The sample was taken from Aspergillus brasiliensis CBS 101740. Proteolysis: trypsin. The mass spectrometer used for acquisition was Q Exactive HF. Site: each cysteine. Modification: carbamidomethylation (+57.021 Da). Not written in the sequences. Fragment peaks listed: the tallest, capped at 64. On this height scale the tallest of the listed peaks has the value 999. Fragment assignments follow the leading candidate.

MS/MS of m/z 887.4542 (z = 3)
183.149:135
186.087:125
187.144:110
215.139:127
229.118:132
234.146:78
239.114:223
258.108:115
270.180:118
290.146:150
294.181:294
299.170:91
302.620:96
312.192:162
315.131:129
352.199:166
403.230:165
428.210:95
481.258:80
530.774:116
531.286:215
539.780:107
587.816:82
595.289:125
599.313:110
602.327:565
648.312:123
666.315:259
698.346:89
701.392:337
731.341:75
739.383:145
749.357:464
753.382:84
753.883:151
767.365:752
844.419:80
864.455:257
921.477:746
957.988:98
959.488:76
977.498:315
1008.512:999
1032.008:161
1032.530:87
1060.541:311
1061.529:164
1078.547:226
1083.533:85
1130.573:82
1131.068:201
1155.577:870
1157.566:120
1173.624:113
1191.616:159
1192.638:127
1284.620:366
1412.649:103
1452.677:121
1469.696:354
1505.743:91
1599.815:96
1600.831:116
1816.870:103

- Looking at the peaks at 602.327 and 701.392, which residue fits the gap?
  The gap is 99.065, which matches valine (V), residue mass 99.068.

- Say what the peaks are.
  290.15 = y2 +DR | 403.23 = y3 +L | 531.29 = y4 +Q | 602.33 = y5 +A | 701.39 = y6 +V | 864.46 = y7 +Y | 921.48 = y8 +G | 1008.51 = y9 +S | 1155.58 = y10 +F | 1284.62 = y11 +E | 1469.70 = y13 +GQ | 239.11 = b2 +TH | 352.20 = b3 +L | 595.29 = b5 +QD | 666.32 = b6 +A | 767.37 = b7 +T | 977.50 = b9 +PL | 1078.55 = b10 +T | 539.78 = b10++ | 1191.62 = b11 +L | 1505.74 = b14 +GQE | 753.38 = b14++ | 1452.68 = y13-NH3 | 648.31 = b6-H2O | 749.36 = b7-H2O | 959.49 = b9-H2O | 1060.54 = b10-H2O | 1061.53 = b10-NH3 | 530.77 = b10-H2O++ | 1173.62 = b11-H2O | 587.82 = b11-NH3++ | 186.09 = GQ internal | 187.14 = LT-CO internal | 215.14 = LT internal | 229.12 = LD internal | 258.11 = QE internal | 294.18 = TPL-H2O internal | 299.17 = LGQ internal | 312.19 = TPL internal | 315.13 = QDA internal | 428.21 = LQDA internal | 753.88 = b14++ 13C

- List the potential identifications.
  THLQDATPLTLGQEFSGYVAQLDR
How sure: fairly high, 90%
Other possibilities: none found

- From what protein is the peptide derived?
  fumarate hydratase (ASPBRDRAFT_129876, A0A1L9UEA4), residues 268 to 291.

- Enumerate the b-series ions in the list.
  b2, b3, b5, b6, b7, b9, b10, b11 and b14.

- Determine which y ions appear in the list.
  y2, y3, y4, y5, y6, y7, y8, y9, y10, y11 and y13.

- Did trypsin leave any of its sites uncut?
  None were missed.